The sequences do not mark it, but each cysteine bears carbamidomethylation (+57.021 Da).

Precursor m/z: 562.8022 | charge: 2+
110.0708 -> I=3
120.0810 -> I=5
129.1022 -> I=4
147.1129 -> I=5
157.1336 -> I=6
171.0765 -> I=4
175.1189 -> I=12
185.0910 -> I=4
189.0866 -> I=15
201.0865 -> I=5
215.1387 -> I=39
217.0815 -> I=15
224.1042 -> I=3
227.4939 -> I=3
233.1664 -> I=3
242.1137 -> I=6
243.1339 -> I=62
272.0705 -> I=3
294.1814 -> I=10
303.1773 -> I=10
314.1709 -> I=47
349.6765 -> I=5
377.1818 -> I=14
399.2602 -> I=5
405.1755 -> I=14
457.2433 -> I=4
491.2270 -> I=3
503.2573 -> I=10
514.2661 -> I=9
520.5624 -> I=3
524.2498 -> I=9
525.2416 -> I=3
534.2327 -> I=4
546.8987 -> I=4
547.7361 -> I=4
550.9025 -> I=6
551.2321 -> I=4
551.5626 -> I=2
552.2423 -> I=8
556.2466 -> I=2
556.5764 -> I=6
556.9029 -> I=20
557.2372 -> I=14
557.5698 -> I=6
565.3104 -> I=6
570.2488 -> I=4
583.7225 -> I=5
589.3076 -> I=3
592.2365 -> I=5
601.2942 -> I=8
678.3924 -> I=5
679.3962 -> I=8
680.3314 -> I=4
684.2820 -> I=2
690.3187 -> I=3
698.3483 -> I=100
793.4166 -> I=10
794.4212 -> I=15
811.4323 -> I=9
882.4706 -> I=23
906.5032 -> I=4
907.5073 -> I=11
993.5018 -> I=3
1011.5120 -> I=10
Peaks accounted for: 120.08 [imm(F)] | 129.10 [y1-H2O] | 147.11 [y1] | 185.09 [int. PS] | 201.09 [int. EA] | 215.14 [a2] | 224.10 [int. PSG-H2O] | 242.11 [int. PSG] | 243.13 [b2] | 294.18 [y2] | 314.17 [b3] | 349.68 [y6++] | 405.18 [int. PSGY] | 457.24 [y3] | 514.27 [y4] | 552.24 [int. PSGYF] | 601.29 [y5] | 680.33 [y6-H2O] | 698.35 [y6] | 793.42 [y7-H2O] | 811.43 [y7] | 882.47 [y8] | 993.50 [y9-H2O] | 1011.51 [y9]
Rank 1: IEAIPSGYFK
ID confidence: almost certain, 99%
Calculated mass: 1123.5914 Da; Matched intensity: 60%; Backbone bonds with an ion: 9 of 9; From protein: Prolargin (PRELP, Q9GKN8); Protein positions: 253-262

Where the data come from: The sample derives from Bos taurus. Experimental condition: strain: Holstein; material: rumen epithelium. Enzyme used for proteolysis: trypsin. The spectra come from Q Exactive HF, and fragmentation was by HCD.